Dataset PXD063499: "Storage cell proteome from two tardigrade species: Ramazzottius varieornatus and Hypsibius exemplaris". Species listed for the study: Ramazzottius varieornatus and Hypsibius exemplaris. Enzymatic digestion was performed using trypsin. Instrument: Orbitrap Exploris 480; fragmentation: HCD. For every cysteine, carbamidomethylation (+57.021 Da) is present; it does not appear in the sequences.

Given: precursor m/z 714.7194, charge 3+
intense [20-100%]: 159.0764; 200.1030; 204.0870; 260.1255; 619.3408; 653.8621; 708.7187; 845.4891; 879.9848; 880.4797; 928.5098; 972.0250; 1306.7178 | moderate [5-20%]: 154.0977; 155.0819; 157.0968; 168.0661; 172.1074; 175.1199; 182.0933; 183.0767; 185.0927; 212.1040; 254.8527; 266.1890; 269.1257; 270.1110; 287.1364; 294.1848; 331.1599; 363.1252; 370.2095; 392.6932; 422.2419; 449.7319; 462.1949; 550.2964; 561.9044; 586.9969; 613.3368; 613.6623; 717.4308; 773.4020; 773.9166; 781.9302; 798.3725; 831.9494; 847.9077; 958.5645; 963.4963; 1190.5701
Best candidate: QASPPVQQPGGHLQTLQSIR (high, 90%)
Formula: C92H152N30O29
Calculated mass: 2141.1341 Da
Share of listed intensity explained: 75%
Protein match: glycogenin glucosyltransferase (RvY_10136-1, A0A1D1VGA2)
Location: 483-502
Protein's organism: Ramazzottius varieornatus
Measured neutral mass: 2141.136 Da
Residues whose order the peaks leave open: Q1-A2, P5-V6, P9-H12, T15-I19
Labelled peaks: 155.0819 -> internal PG, 157.0968 -> internal SP-CO, 159.0764 -> internal AS, 172.1074 -> a2, 175.1199 -> y1, 182.0933 -> b2-H2O, 183.0767 -> b2-NH3, 185.0927 -> internal SP, 200.1030 -> b2, 212.1040 -> internal PGG, 269.1257 -> b3-H2O, 270.1110 -> b3-NH3, 287.1364 -> b3, 422.2419 -> internal PPVQ, 550.2964 -> internal PPVQQ, 619.3408 -> y17(3+), 653.8621 -> y12(2+), 708.7187 -> precursor-H2O(3+), 717.4308 -> y6, 773.4020 -> y14-NH3(2+), 781.9302 -> y14(2+), 845.4891 -> y7, 879.9848 -> y16(2+), 880.4797 -> y16(2+) iso1, 928.5098 -> y17(2+), 958.5645 -> y8, 963.4963 -> y18-NH3(2+), 972.0250 -> y18(2+), 1306.7178 -> y12